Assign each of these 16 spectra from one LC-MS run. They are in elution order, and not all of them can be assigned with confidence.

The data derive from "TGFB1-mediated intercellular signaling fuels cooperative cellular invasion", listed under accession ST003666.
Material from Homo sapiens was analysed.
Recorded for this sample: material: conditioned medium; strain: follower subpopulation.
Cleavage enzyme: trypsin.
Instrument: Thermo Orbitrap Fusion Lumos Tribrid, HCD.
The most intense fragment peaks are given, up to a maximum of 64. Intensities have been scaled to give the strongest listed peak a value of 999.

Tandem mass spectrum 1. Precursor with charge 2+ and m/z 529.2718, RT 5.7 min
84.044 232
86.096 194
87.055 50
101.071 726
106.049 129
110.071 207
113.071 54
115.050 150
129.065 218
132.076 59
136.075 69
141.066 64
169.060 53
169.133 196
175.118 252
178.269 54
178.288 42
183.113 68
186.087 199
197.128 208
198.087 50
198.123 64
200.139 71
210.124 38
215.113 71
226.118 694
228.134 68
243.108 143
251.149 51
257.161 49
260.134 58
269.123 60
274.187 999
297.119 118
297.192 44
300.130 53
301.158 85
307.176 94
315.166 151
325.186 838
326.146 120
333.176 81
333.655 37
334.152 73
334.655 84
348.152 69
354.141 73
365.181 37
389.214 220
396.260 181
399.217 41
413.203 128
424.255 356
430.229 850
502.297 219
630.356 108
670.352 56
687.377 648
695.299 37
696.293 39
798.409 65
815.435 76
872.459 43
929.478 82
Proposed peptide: GAGGQGQLDVR
Chance of being right: 99%
Modifications: none; Calculated monoisotopic mass: 1056.5312 Da; Stretches of unproven order: G1-A2
Fragment annotation:
m/z 175.118: y1
m/z 274.187: y2
m/z 389.214: y3
m/z 502.297: y4
m/z 630.356: y5
m/z 687.377: y6
m/z 815.435: y7
m/z 872.459: y8
m/z 929.478: y9
m/z 129.065: b2
m/z 186.087: b3
m/z 243.108: b4
m/z 257.161: y2-NH3
m/z 670.352: y6-NH3
m/z 798.409: y7-NH3
m/z 399.217: y7-H2O(2+)
m/z 354.141: b5-NH3
m/z 101.071: a2
m/z 215.113: a4
m/z 87.055: int GG-CO
m/z 115.050: int GG
m/z 300.130: int GGQG
m/z 84.044: imm(Q-NH3)
m/z 86.096: imm(L/I)

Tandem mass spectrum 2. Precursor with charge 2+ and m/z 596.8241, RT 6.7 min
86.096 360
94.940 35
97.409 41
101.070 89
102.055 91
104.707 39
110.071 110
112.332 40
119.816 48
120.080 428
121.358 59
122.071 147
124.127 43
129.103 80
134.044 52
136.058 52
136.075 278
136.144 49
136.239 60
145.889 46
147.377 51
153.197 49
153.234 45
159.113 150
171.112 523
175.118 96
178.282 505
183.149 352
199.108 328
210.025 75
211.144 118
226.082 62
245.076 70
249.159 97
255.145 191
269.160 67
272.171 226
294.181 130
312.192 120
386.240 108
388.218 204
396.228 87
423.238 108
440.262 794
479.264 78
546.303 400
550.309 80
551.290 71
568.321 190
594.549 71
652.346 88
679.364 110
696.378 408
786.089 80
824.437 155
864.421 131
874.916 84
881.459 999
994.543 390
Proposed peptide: TPLHAAVAADAR
Chance of being right: 90%
Modifications: none; Calculated monoisotopic mass: 1191.6360 Da; Stretches of unproven order: H4-A11
Fragment annotation:
m/z 175.118: y1
m/z 881.459: y9
m/z 994.543: y10
m/z 546.303: y11(2+)
m/z 199.108: b2
m/z 312.192: b3
m/z 294.181: b3-H2O
m/z 171.112: a2
m/z 86.096: imm(L/I)
m/z 110.071: imm(H)

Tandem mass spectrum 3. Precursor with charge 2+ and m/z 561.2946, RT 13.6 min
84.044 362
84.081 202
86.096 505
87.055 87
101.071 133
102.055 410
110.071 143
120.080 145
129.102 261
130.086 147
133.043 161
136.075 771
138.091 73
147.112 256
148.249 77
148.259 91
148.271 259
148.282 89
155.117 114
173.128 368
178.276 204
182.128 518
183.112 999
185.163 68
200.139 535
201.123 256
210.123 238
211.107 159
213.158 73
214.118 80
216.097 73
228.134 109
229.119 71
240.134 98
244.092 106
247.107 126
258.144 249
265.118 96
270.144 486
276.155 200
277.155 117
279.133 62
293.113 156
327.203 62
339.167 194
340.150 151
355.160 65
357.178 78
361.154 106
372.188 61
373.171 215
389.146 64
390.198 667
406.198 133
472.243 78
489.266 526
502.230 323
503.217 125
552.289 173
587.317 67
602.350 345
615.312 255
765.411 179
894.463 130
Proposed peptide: QVEYLVNEK
Chance of being right: 99%
Modifications: none; Calculated monoisotopic mass: 1120.5764 Da; Stretches of unproven order: Q1-V2
Fragment annotation:
m/z 147.112: y1
m/z 276.155: y2
m/z 390.198: y3
m/z 489.266: y4
m/z 602.350: y5
m/z 765.411: y6
m/z 894.463: y7
m/z 228.134: b2
m/z 357.178: b3
m/z 129.102: y1-H2O
m/z 130.086: y1-NH3
m/z 258.144: y2-H2O
m/z 372.188: y3-H2O
m/z 373.171: y3-NH3
m/z 472.243: y4-NH3
m/z 210.123: b2-H2O
m/z 211.107: b2-NH3
m/z 339.167: b3-H2O
m/z 340.150: b3-NH3
m/z 502.230: b4-H2O
m/z 503.217: b4-NH3
m/z 615.312: b5-H2O
m/z 101.071: a1
m/z 200.139: a2
m/z 552.289: p-H2O(2+)
m/z 185.163: int LV-CO
m/z 201.123: int VE-CO
m/z 213.158: int LV
m/z 214.118: int VN
m/z 216.097: int NE-CO
m/z 229.119: int VE
m/z 244.092: int NE
m/z 265.118: int EY-CO
m/z 277.155: int YL
m/z 293.113: int EY
m/z 327.203: int LVN
m/z 406.198: int EYL
m/z 84.044: imm(E-H2O)
m/z 84.081: imm(K-NH3)
m/z 86.096: imm(L/I)
m/z 87.055: imm(N)
m/z 102.055: imm(E)
m/z 136.075: imm(Y)

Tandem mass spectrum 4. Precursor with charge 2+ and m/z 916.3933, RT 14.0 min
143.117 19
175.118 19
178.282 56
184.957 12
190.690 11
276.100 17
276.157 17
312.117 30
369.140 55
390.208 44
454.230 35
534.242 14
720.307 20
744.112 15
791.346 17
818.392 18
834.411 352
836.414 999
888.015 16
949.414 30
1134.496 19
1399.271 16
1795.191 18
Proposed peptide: (pyro)-QEAGISEGQGTAGEEEEK
Chance of being right: 90%
Modifications: cyclisation to pyroglutamate on the N-terminus; Calculated monoisotopic mass: 1830.7755 Da; Stretches of unproven order: Q1-A3, I5-E7, G8-Q9, G10-T11, G13-E14, E17-K18
Fragment annotation:
m/z 276.157: y2
m/z 534.242: y4
m/z 720.307: y6
m/z 791.346: y7
m/z 949.414: y9
m/z 1134.496: y11
m/z 312.117: b3
m/z 369.140: b4

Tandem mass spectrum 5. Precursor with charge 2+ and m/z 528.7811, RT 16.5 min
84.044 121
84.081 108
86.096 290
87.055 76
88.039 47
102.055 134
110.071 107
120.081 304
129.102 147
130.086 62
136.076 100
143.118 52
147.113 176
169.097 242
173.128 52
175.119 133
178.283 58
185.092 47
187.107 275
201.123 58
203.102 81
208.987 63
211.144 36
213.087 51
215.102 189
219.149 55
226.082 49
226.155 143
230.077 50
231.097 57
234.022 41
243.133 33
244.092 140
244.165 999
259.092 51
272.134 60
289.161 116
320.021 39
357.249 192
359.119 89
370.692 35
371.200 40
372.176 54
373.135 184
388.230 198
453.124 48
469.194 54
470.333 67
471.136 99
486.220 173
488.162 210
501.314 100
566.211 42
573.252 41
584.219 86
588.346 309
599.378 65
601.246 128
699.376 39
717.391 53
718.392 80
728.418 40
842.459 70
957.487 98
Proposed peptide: VDNEELLPK
Chance of being right: 99%
Modifications: none; Calculated monoisotopic mass: 1055.5499 Da; Stretches of unproven order: none
Fragment annotation:
m/z 147.113: y1
m/z 244.165: y2
m/z 357.249: y3
m/z 470.333: y4
m/z 599.378: y5
m/z 728.418: y6
m/z 842.459: y7
m/z 957.487: y8
m/z 215.102: b2
m/z 129.102: y1-H2O
m/z 130.086: y1-NH3
m/z 226.155: y2-H2O
m/z 187.107: a2
m/z 359.119: int DNE
m/z 372.176: int EEL
m/z 373.135: int NEE
m/z 486.220: int NEEL
m/z 488.162: int DNEE
m/z 84.044: imm(E-H2O)
m/z 84.081: imm(K-NH3)
m/z 86.096: imm(L/I)
m/z 87.055: imm(N)
m/z 88.039: imm(D)
m/z 102.055: imm(E)

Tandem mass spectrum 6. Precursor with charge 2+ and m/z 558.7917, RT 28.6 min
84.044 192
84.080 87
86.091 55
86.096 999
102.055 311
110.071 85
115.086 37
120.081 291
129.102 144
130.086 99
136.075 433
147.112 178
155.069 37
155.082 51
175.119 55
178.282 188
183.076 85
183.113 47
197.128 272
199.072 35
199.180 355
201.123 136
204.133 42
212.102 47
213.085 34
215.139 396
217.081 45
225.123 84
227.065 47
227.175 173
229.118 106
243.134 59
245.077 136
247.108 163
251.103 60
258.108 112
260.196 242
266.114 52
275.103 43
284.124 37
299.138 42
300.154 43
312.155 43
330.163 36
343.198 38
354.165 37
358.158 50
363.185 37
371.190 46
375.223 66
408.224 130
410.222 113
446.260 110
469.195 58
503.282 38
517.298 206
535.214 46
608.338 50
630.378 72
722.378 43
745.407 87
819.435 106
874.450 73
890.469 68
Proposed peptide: ELEDIAADIK
Chance of being right: 99%
Modifications: none; Calculated monoisotopic mass: 1115.5710 Da; Stretches of unproven order: E1-L2
Fragment annotation:
m/z 147.112: y1
m/z 260.196: y2
m/z 375.223: y3
m/z 446.260: y4
m/z 517.298: y5
m/z 630.378: y6
m/z 745.407: y7
m/z 874.450: y8
m/z 243.134: b2
m/z 129.102: y1-H2O
m/z 130.086: y1-NH3
m/z 225.123: b2-H2O
m/z 354.165: b3-H2O
m/z 469.195: b4-H2O
m/z 102.055: a1
m/z 215.139: a2
m/z 201.123: int DI-CO
m/z 217.081: int ED-CO
m/z 227.065: int ED-H2O
m/z 229.118: int DI
m/z 245.077: int ED
m/z 258.108: int AAD
m/z 300.154: int DIA
m/z 358.158: int LED
m/z 371.190: int DIAA
m/z 84.044: imm(E-H2O)
m/z 84.080: imm(K-NH3)
m/z 86.096: imm(L/I)

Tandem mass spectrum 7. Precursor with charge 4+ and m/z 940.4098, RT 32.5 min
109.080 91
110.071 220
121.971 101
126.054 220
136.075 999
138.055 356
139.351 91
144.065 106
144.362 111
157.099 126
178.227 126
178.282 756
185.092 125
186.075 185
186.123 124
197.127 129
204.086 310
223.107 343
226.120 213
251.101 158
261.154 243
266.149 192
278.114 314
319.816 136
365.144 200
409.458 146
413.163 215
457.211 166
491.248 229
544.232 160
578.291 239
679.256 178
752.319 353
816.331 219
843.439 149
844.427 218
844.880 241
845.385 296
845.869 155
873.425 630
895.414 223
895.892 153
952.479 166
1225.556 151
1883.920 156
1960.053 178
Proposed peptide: (pyro)-QISYNYSDLDQSNVTEETPEGEEHHPVADTENK
Chance of being right: 60%
Fragment annotation:
m/z 261.154: y2
m/z 491.248: y4
m/z 873.425: y8
m/z 844.880: y15(2+)
m/z 895.414: y16(2+)
m/z 752.319: b6
m/z 457.211: b4-H2O
m/z 197.127: a2
m/z 365.144: int SYN
m/z 413.163: int PEGE
m/z 110.071: imm(H)
m/z 136.075: imm(Y)
m/z 845.385: y15(2+) 13C

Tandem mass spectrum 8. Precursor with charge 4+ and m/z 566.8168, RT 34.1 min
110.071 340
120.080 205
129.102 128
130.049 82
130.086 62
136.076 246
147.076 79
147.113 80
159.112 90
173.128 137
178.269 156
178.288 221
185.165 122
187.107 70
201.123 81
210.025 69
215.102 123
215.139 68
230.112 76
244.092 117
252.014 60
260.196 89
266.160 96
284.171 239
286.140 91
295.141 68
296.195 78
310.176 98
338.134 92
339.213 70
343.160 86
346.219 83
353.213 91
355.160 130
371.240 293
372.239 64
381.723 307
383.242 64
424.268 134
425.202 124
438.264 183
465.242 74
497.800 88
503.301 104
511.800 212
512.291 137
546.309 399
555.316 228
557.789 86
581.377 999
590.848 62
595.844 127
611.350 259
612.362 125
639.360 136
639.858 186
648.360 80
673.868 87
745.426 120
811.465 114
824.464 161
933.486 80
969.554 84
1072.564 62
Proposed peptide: VRVNVHGIFSVSSASLVEVHK
Chance of being right: 99%
Modifications: none; Calculated monoisotopic mass: 2263.2437 Da; Stretches of unproven order: V1-H6, V11-S12, S13-A14, S15-L16
Fragment annotation:
m/z 147.113: y1
m/z 284.171: y2
m/z 383.242: y3
m/z 512.291: y4
m/z 611.350: y5
m/z 811.465: y7
m/z 969.554: y9
m/z 353.213: b6(2+)
m/z 381.723: b7(2+)
m/z 438.264: b8(2+)
m/z 511.800: b9(2+)
m/z 555.316: b10(2+)
m/z 648.360: b12(2+)
m/z 129.102: y1-H2O
m/z 130.086: y1-NH3
m/z 266.160: y2-H2O
m/z 120.080: b2-NH3(2+)
m/z 546.309: b10-H2O(2+)
m/z 595.844: b11-H2O(2+)
m/z 639.360: b12-H2O(2+)
m/z 639.858: b12-NH3(2+)
m/z 110.071: imm(H)

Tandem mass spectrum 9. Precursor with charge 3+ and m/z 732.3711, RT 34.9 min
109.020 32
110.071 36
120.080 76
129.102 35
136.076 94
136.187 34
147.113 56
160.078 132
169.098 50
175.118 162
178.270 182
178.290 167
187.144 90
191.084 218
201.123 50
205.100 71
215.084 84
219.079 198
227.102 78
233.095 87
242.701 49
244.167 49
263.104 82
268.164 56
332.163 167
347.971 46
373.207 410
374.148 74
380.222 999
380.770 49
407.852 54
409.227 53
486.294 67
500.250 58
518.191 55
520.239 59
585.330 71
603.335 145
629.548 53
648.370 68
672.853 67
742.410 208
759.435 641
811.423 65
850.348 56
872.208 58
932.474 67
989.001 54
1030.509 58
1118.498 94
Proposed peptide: M(ox)ALENYLAALQSDPPRPHR
Chance of being right: 90%
Modifications: oxidation on M1; Calculated monoisotopic mass: 2194.0953 Da; Stretches of unproven order: M1-A2, E4-L7, A8-D13, P14-R16, P17-H18
Fragment annotation:
m/z 175.118: y1
m/z 409.227: y3
m/z 759.435: y6
m/z 380.222: y6(2+)
m/z 672.853: y12(2+)
m/z 932.474: y16(2+)
m/z 219.079: b2
m/z 332.163: b3
m/z 742.410: y6-NH3
m/z 268.164: b3-CH4SO
m/z 191.084: a2
m/z 520.239: int LENY
m/z 110.071: imm(H)
m/z 136.076: imm(Y)

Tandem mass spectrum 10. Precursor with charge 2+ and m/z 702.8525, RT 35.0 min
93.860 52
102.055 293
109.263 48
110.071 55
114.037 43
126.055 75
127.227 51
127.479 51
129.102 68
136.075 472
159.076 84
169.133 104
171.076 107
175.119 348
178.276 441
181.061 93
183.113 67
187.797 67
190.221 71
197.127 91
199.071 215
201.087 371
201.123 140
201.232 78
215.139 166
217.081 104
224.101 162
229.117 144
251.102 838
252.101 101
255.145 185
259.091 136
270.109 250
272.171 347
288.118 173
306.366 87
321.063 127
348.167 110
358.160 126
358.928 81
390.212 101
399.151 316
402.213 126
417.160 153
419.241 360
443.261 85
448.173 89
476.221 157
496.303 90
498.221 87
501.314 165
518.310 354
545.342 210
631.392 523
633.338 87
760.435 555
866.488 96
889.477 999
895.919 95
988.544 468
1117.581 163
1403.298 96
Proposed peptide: ESAEVEEIVFPR
Chance of being right: 99%
Modifications: none; Calculated monoisotopic mass: 1403.6933 Da; Stretches of unproven order: E1-S2
Fragment annotation:
m/z 175.119: y1
m/z 272.171: y2
m/z 419.241: y3
m/z 518.310: y4
m/z 631.392: y5
m/z 760.435: y6
m/z 889.477: y7
m/z 988.544: y8
m/z 1117.581: y9
m/z 217.081: b2
m/z 288.118: b3
m/z 417.160: b4
m/z 255.145: y2-NH3
m/z 402.213: y3-NH3
m/z 199.071: b2-H2O
m/z 270.109: b3-H2O
m/z 399.151: b4-H2O
m/z 498.221: b5-H2O
m/z 102.055: a1
m/z 159.076: int SA
m/z 201.087: int AE
m/z 201.123: int EV-CO
m/z 229.117: int EV
m/z 259.091: int EE
m/z 358.160: int EVE

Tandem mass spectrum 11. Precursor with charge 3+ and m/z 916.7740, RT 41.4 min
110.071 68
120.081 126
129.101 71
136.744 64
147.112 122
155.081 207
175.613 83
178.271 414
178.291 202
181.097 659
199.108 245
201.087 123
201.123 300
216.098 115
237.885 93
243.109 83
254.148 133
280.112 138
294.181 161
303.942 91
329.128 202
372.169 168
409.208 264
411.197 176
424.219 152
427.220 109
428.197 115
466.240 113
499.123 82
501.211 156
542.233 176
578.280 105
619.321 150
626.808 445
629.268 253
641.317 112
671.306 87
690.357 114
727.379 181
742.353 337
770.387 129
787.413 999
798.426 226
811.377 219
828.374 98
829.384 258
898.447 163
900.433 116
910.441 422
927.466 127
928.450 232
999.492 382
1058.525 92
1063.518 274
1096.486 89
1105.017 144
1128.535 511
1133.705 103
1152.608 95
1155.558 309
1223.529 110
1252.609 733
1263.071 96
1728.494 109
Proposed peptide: DLPTIPGVTSPSSDEPPMEASQSHLR
Chance of being right: 90%
Modifications: none; Calculated monoisotopic mass: 2747.3072 Da; Stretches of unproven order: D1-T4, P6-E15, S21-R26
Fragment annotation:
m/z 727.379: y6
m/z 798.426: y7
m/z 927.466: y8
m/z 1058.525: y9
m/z 1155.558: y10
m/z 578.280: y10(2+)
m/z 1252.609: y11
m/z 626.808: y11(2+)
m/z 1105.017: y21(2+)
m/z 427.220: b4
m/z 910.441: y8-NH3
m/z 1096.486: y21-NH3(2+)
m/z 409.208: b4-H2O
m/z 201.123: a2
m/z 254.148: int PGV
m/z 466.240: int QSHL
m/z 110.071: imm(H)
Probable co-eluting peptide: AYHEQLSVAEITNAC(cam)FEPANQMVK (3+, m/z 917.43): y1 147.112, b3 372.169, b4 501.211, y5 619.321, b5 629.268, y6 690.357, b6 742.353, y7 787.413, b7 829.384, b8 928.450, b9 999.492, y9 1063.518, b10 1128.535

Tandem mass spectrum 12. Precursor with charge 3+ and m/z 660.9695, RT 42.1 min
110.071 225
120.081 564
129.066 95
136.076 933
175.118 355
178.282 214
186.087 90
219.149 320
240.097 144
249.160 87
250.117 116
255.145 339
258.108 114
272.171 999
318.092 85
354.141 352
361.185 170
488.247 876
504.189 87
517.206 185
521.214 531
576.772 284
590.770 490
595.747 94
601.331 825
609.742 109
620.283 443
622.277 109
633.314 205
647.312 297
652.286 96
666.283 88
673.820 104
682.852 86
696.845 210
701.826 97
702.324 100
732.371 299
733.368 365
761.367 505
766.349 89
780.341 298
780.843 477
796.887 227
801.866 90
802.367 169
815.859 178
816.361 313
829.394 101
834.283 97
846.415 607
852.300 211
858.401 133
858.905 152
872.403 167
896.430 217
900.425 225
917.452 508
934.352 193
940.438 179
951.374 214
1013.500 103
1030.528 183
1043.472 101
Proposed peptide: EQNYSDDVLANMISEPR
Chance of being right: 99%
Modifications: none; Calculated monoisotopic mass: 1979.8895 Da; Stretches of unproven order: E1-Q2, N3-D7, S14-E15
Fragment annotation:
m/z 175.118: y1
m/z 272.171: y2
m/z 488.247: y4
m/z 601.331: y5
m/z 732.371: y6
m/z 846.415: y7
m/z 917.452: y8
m/z 1030.528: y9
m/z 258.108: b2
m/z 852.300: b7
m/z 951.374: b8
m/z 255.145: y2-NH3
m/z 829.394: y7-NH3
m/z 900.425: y8-NH3
m/z 1013.500: y9-NH3
m/z 240.097: b2-H2O
m/z 354.141: b3-H2O
m/z 517.206: b4-H2O
m/z 834.283: b7-H2O
m/z 186.087: int AN
m/z 318.092: int SDD
m/z 136.076: imm(Y)

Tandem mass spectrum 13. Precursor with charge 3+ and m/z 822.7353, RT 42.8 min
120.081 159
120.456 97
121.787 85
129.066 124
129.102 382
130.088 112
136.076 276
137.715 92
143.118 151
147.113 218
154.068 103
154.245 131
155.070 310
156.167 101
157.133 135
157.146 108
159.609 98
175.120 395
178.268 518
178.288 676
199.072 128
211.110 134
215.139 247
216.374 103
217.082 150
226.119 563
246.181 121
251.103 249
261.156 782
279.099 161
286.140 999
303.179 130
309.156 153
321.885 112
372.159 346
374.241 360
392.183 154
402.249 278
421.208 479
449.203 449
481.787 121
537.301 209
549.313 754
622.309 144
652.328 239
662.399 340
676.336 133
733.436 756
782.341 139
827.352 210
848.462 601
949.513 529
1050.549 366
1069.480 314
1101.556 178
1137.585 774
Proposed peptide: ELM(ox)GPWNKDEISTTDAIFVQR
Chance of being right: 99%
Modifications: oxidation on M3; Calculated monoisotopic mass: 2465.1897 Da; Stretches of unproven order: E1-I11
Fragment annotation:
m/z 175.120: y1
m/z 303.179: y2
m/z 402.249: y3
m/z 549.313: y4
m/z 662.399: y5
m/z 733.436: y6
m/z 848.462: y7
m/z 949.513: y8
m/z 1050.549: y9
m/z 1137.585: y10
m/z 372.159: b3-H2O
m/z 827.352: b7-NH3
m/z 1069.480: b9-H2O
m/z 215.139: a2
m/z 120.081: imm(F)

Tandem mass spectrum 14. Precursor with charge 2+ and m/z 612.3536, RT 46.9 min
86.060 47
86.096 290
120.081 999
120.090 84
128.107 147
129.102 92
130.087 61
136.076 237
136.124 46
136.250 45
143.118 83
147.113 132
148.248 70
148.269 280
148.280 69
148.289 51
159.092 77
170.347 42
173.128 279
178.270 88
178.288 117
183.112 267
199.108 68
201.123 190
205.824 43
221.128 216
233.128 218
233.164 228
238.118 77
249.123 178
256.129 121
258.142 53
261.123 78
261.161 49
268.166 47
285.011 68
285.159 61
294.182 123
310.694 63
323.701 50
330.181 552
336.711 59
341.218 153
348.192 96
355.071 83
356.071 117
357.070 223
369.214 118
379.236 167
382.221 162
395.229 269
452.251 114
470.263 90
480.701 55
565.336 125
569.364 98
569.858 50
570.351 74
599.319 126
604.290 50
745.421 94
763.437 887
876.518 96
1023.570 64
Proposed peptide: VTFLPTGITFK
Chance of being right: 99%
Modifications: none; Calculated monoisotopic mass: 1222.6962 Da; Stretches of unproven order: V1-T2, P5-T6, G7-I8
Fragment annotation:
m/z 147.113: y1
m/z 294.182: y2
m/z 395.229: y3
m/z 565.336: y5
m/z 763.437: y7
m/z 382.221: y7(2+)
m/z 876.518: y8
m/z 201.123: b2
m/z 348.192: b3
m/z 129.102: y1-H2O
m/z 130.087: y1-NH3
m/z 745.421: y7-H2O
m/z 183.112: b2-H2O
m/z 330.181: b3-H2O
m/z 173.128: a2
m/z 199.108: int PT
m/z 221.128: int TF-CO
m/z 233.164: int FL-CO
m/z 238.118: int PTG-H2O
m/z 249.123: int TF
m/z 256.129: int PTG
m/z 261.161: int FL
m/z 369.214: int LPTG
m/z 470.263: int PTGIT
m/z 86.096: imm(L/I)
m/z 120.081: imm(F)

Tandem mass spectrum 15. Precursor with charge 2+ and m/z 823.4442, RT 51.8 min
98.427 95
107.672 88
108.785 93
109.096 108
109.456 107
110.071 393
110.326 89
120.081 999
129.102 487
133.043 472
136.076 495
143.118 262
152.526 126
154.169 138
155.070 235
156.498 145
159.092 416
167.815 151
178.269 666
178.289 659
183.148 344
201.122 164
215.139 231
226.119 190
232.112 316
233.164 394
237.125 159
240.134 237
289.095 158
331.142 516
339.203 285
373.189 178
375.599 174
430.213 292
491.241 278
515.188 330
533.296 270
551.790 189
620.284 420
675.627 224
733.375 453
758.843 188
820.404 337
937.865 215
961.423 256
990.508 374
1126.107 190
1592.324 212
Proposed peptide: GIC(cam)VLLGISLEDTQK
Chance of being right: 99%
Modifications: carbamidomethylation on C3; Calculated monoisotopic mass: 1644.8757 Da; Stretches of unproven order: G1-C3, G7-I8, D12-K15
Fragment annotation:
m/z 491.241: y4
m/z 620.284: y5
m/z 733.375: y6
m/z 820.404: y7
m/z 990.508: y9
m/z 331.142: b3
m/z 430.213: b4
m/z 129.102: y1-H2O
m/z 143.118: a2
m/z 373.189: int IC(cam)V
m/z 133.043: imm(C(cam))

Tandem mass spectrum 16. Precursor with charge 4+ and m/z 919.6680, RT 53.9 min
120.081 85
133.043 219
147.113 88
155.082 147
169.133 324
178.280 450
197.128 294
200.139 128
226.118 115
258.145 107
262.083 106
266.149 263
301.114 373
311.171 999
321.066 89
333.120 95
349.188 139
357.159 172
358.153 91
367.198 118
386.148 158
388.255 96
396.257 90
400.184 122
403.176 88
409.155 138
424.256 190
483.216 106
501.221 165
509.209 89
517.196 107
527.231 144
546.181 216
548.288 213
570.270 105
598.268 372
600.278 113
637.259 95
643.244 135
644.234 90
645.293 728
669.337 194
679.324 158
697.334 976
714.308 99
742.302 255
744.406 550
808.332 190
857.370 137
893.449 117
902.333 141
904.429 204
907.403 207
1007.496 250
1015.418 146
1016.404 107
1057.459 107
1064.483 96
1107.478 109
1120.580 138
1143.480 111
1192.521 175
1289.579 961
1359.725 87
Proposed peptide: DGQVTC(cam)FVEAC(cam)PPATC(cam)AVPVNIPGAC(cam)C(cam)PVC(cam)LQK
Chance of being right: 90%
Modifications: carbamidomethylation on C6, carbamidomethylation on C11, carbamidomethylation on C16, carbamidomethylation on C26, carbamidomethylation on C27 and carbamidomethylation on C30; Calculated monoisotopic mass: 3674.6482 Da; Stretches of unproven order: D1-Q3, T5-F7, E9-A10, C11-I22, G24-A25, P28-V29, L31-Q32
Fragment annotation:
m/z 147.113: y1
m/z 388.255: y3
m/z 548.288: y4
m/z 744.406: y6
m/z 904.429: y7
m/z 1064.483: y8
m/z 1192.521: y10
m/z 1289.579: y11
m/z 645.293: y11(2+)
m/z 301.114: b3
m/z 400.184: b4
m/z 808.332: b7
m/z 907.403: b8
m/z 1107.478: b10
m/z 258.145: y2-NH3
m/z 483.216: b5-H2O
m/z 643.244: b6-H2O
m/z 644.234: b6-NH3
m/z 226.118: int PGA
m/z 266.149: int PPA
m/z 311.171: int PVN
m/z 333.120: int ATC(cam)
m/z 357.159: int C(cam)PV
m/z 367.198: int PPAT
m/z 386.148: int PGAC(cam)
m/z 409.155: int TC(cam)F
m/z 424.256: int PVNI
m/z 527.231: int PPATC(cam)
m/z 546.181: int PGAC(cam)C(cam)
m/z 598.268: int PPATC(cam)A
m/z 600.278: int PATC(cam)AV
m/z 120.081: imm(F)
m/z 133.043: imm(C(cam))